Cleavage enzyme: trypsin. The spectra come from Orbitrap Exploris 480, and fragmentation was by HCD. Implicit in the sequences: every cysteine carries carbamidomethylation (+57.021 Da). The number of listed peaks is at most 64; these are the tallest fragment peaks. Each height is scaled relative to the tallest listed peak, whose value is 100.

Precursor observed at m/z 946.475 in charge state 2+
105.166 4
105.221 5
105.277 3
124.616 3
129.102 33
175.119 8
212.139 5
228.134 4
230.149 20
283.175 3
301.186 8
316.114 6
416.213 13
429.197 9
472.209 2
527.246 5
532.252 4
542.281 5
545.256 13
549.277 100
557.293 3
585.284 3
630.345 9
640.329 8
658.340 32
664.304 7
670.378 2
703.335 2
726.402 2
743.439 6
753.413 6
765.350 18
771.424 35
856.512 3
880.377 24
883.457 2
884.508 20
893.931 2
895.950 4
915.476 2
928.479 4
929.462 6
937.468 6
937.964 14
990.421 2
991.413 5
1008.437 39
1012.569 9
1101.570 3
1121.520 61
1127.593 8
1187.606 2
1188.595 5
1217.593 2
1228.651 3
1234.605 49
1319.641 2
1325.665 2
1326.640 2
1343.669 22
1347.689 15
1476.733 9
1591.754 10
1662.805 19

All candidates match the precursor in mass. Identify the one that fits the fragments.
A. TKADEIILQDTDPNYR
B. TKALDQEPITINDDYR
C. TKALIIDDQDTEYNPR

Selected: A, TKADEIILQDTDPNYR.

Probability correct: 99%
Fragment annotation: {"549.277": "y4+", "1121.520": "y9+", "1234.605": "y10+", "1008.437": "y8+", "771.424": "b7+", "658.340": "b6+", "880.377": "y7+", "1343.669": "b12+", "884.508": "b8+", "230.149": "b2+", "1662.805": "y14+", "765.350": "y6+", "1347.689": "y11+", "937.964": "precursor-NH3++", "416.213": "b4+", "545.256": "b5+", "1591.754": "y13+", "1476.733": "y12+", "630.345": "a6+", "429.197": "ADEI internal", "1012.569": "b9+", "175.119": "y1+", "640.329": "b6-H2O+", "301.186": "b3+", "1127.593": "b10+", "664.304": "y5+", "753.413": "b7-H2O+", "316.114": "ADE internal", "937.468": "precursor-H2O++", "527.246": "b5-H2O+", "991.413": "y8-NH3+", "212.139": "b2-H2O+", "532.252": "y4-NH3+", "895.950": "y15++", "283.175": "b3-H2O+", "856.512": "a8+", "1228.651": "b11+", "990.421": "y8-H2O+", "1325.665": "b12-H2O+", "1326.640": "b12-NH3+"}